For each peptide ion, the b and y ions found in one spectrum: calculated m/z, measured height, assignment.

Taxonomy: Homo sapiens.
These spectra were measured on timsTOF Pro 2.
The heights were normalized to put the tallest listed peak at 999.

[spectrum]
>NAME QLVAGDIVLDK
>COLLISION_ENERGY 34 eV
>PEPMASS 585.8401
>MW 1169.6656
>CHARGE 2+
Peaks
'262.140': 999 y2; '375.224': 289 y3; '474.292': 670 y4; '587.376': 841 y5; '702.403': 486 y6; '759.425': 513 y7; '830.462': 762 y8; '909.540': 644 b9
'929.530': 184 y9

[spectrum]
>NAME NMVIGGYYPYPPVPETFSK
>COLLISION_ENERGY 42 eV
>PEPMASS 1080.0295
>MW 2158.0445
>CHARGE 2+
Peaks
'246.091': 807 b2; '345.159': 999 b3; '458.243': 743 b4; '515.265': 115 b5; '572.286': 858 b6; '708.356': 295 y6; '735.349': 282 b7; '898.413': 602 b8
'904.477': 307 y8; '1001.530': 577 y9; '1158.529': 577 b10; '1255.582': 384 b11; '1261.646': 282 y11; '1451.703': 448 b13

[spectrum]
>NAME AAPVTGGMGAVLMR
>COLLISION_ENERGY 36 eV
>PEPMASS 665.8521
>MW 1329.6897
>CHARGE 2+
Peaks
'240.134': 999 b3; '419.243': 660 y3; '440.250': 513 b5; '518.312': 521 y4; '554.293': 235 b7; '589.349': 513 y5; '646.370': 374 y6; '777.411': 217 y7
'834.432': 573 y8; '891.454': 956 y9; '992.502': 747 y10; '1091.570': 808 y11; '1188.623': 521 y12

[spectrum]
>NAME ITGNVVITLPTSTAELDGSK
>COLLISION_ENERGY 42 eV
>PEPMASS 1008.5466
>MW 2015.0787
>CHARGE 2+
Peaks
'406.193': 712 y4; '485.272': 999 b5; '584.340': 415 b6; '697.424': 564 b7; '719.357': 386 y7; '798.472': 356 b8; '820.405': 386 y8; '911.556': 673 b9
'1008.484': 406 y10; '1008.609': 742 b10; '1105.537': 712 y11; '1218.621': 247 y12; '1319.669': 376 y13; '1432.753': 297 y14; '1531.821': 445 y15; '1610.900': 406 b16

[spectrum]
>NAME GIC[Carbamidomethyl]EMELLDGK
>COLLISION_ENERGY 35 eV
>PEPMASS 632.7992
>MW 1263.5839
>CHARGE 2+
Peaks
'204.134': 533 y2; '319.161': 507 y3; '331.143': 171 b3; '432.245': 999 y4; '460.186': 191 b4; '545.329': 295 y5; '674.372': 704 y6; '720.269': 217 b6
'805.412': 890 y7; '833.353': 342 b7; '934.455': 507 y8; '1094.486': 424 y9

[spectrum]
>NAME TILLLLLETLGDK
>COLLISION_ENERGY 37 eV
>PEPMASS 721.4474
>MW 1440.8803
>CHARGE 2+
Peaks
'215.139': 582 b2; '319.161': 999 y3; '328.223': 599 b3; '432.245': 886 y4; '441.307': 469 b4; '533.293': 408 y5; '554.391': 182 b5; '662.336': 452 y6
'667.475': 443 b6; '775.420': 348 y7; '888.504': 712 y8; '1001.588': 391 y9; '1114.672': 182 y10

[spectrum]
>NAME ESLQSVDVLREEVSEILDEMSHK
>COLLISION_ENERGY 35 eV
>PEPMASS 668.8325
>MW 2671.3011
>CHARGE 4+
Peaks
'284.172': 655 y2; '316.147': 827 y5^2; '502.244': 632 y4; '628.828': 999 b11^2; '631.287': 941 y5; '746.314': 321 y6; '759.352': 597 b7; '851.409': 138 y14^2
'859.398': 723 y7; '907.951': 769 y15^2; '972.482': 539 y8; '1014.999': 873 y17^2; '1108.049': 402 y19^2

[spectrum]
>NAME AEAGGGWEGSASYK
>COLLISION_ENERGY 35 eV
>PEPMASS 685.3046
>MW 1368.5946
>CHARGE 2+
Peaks
'310.176': 104 y2; '386.167': 999 b5; '397.208': 481 y3; '468.245': 679 y4; '555.277': 754 y5; '612.299': 801 y6; '629.268': 207 b7; '741.341': 622 y7
'758.310': 481 b8; '927.421': 405 y8; '984.442': 744 y9; '1041.464': 179 y10; '1098.485': 537 y11; '1169.522': 85 y12

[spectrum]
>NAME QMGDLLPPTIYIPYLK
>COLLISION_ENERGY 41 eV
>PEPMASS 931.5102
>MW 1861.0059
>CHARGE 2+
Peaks
'432.155': 933 b4; '520.313': 999 y4; '545.239': 907 b5; '633.397': 710 y5; '658.323': 723 b6; '755.376': 276 b7; '1107.645': 920 y9; '1204.698': 933 y10
'1317.782': 565 y11; '1342.708': 565 b12

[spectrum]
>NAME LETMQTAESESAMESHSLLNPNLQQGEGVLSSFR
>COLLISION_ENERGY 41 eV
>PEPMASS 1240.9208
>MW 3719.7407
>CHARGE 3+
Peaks
'409.219': 823 y3; '496.251': 681 y4; '603.281': 999 b5; '609.336': 787 y5; '765.425': 835 y7; '766.397': 494 y14^2; '894.468': 588 y8; '951.489': 588 y9
'1079.548': 247 y10; '1092.064': 635 y20^2; '1095.488': 447 b20^2; '1207.515': 717 b11; '1473.698': 282 y27^2

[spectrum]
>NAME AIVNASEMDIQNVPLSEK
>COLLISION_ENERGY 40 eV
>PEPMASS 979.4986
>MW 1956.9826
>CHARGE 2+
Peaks
'363.187': 511 y3; '398.240': 338 b4; '476.271': 319 y4; '556.309': 214 b6; '573.324': 999 y5; '672.393': 429 y6; '685.352': 164 b7; '786.436': 497 y7
'816.392': 233 b8; '914.494': 41 y8; '931.419': 315 b9; '1142.605': 397 y10; '1172.562': 114 b11; '1273.646': 110 y11; '1286.604': 119 b12; '1385.673': 55 b13
'1489.720': 91 y13; '1560.757': 96 y14

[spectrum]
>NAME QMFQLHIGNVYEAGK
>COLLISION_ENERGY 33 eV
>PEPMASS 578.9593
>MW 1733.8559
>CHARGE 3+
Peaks
'275.171': 483 y3; '404.214': 719 y4; '567.277': 376 y5; '666.332': 999 b11^2; '666.346': 247 y6; '738.386': 817 y13^2; '780.389': 892 y7; '837.410': 881 y8
'950.494': 870 y9; '1087.553': 311 y10

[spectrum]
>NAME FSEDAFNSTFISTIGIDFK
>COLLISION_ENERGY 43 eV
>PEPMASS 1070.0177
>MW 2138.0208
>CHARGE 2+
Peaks
'550.214': 999 b5; '579.314': 530 y5; '692.398': 765 y6; '697.283': 925 b6; '811.326': 136 b7; '880.477': 382 y8; '898.358': 641 b8; '993.562': 284 y9
'1140.630': 801 y10; '1146.474': 604 b10; '1241.678': 308 y11; '1259.558': 136 b11; '1328.710': 444 y12; '1442.753': 839 y13; '1447.638': 407 b13; '1560.722': 530 b14
'1589.821': 518 y14

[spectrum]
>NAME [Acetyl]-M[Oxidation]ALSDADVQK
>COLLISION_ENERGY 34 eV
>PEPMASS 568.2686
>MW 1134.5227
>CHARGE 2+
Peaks
'275.171': 999 y2; '374.174': 986 b3; '374.240': 712 y3; '461.206': 912 b4; '489.267': 986 y4; '560.304': 437 y5